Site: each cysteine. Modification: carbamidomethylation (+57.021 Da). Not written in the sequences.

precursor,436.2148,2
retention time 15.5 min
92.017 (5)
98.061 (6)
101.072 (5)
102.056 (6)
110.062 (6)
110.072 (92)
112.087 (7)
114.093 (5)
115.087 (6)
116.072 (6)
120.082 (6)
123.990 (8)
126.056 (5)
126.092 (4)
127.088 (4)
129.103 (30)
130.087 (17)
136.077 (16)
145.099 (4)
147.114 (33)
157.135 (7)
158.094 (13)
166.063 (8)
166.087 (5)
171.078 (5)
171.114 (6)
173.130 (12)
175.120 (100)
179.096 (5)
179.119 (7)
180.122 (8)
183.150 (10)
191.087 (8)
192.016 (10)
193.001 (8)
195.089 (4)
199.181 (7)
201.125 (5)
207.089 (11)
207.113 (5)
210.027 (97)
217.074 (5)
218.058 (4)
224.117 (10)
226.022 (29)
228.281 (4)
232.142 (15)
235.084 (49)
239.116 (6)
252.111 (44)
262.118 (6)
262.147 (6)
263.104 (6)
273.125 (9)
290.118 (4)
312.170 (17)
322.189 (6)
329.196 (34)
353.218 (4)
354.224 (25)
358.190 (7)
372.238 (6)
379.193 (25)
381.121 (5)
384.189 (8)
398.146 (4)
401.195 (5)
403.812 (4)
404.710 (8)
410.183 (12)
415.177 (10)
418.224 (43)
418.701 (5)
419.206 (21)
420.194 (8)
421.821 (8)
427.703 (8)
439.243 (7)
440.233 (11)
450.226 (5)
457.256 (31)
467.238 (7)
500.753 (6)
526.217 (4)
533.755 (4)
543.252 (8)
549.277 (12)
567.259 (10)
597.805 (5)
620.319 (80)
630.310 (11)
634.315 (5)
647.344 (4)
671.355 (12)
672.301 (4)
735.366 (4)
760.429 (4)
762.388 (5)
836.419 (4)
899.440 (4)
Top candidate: NHYQPGR, 0.99
Molecular formula: C37H54N14O11; Calculated mass: 870.4096 Da; Matched intensity: 43%; Bond coverage: 6 of 6; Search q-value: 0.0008; Protein match: Mitochondrial-processing peptidase subunit beta (A0A8R2GE06); Taxon: Bombyx mori; Observed mass: 870.415 Da; Residues whose order the peaks leave open: none
Ions assigned:
101.07	Q immonium
110.07	H immonium
112.09	R-NH3 immonium
136.08	Y immonium
158.09	y1-NH3
175.12	y1
224.12	a2
232.14	y2
235.08	b2-NH3
252.11	b2
312.17	y3-NH3
329.20	y3
379.19	y6^2
398.15	b3-NH3
415.18	b3
427.70	precursor-NH3^2
439.24	y4-H2O
440.23	y4-NH3
457.26	y4
620.32	y5

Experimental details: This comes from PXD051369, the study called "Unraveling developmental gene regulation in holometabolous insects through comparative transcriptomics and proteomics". Taxonomy: Bombyx mori. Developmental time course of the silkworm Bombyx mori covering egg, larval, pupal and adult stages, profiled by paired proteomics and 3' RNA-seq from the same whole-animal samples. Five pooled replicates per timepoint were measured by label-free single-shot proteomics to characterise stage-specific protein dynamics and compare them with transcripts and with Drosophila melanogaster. The digesting enzyme was trypsin. Precursors were fragmented using HCD; instrument: Orbitrap Exploris 480.